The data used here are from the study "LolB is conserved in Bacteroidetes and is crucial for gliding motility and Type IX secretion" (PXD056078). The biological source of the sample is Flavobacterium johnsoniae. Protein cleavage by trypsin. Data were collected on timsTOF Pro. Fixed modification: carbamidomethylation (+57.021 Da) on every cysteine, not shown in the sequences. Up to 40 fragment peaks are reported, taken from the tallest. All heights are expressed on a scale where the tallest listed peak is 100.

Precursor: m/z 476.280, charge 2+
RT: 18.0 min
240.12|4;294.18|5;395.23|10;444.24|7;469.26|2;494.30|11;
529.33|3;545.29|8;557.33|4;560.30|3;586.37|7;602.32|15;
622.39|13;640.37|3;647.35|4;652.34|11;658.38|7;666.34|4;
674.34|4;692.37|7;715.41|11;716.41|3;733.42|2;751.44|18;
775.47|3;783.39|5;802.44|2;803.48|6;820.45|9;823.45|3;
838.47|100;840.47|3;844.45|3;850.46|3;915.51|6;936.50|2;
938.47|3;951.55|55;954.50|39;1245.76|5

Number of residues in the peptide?
8 residues.

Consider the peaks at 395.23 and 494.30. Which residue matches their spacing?
The peaks are 99.07 apart, matching valine (V) with residue mass 99.07.

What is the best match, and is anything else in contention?
ISEKVTFK
Confidence in the match: very high, 99%

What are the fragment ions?
294.18 y2, 395.23 y3, 494.30 y4, 622.39 y5, 751.44 y6, 838.47 y7, 557.33 b5, 658.38 b6, 733.42 y6-H2O, 820.45 y7-H2O, 640.37 b6-H2O, 529.33 a5, 951.55 parent, 444.24 int SEKV